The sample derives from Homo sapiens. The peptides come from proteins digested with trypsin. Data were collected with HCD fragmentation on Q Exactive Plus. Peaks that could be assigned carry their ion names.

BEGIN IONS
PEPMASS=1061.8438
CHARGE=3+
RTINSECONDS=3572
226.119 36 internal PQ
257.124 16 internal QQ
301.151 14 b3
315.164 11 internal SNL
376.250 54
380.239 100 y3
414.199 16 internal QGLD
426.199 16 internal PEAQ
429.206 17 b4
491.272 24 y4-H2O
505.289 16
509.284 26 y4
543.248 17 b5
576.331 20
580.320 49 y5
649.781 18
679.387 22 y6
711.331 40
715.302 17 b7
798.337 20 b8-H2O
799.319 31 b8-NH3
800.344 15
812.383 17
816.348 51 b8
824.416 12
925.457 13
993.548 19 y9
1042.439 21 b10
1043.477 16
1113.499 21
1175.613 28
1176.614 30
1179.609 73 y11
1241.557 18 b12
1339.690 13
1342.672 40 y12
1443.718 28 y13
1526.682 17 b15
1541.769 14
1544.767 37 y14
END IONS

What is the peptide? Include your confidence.
TAQQNGDTPEAQGLDITTYGESNLVAEPQK(+8.01)
Estimated confidence: 99%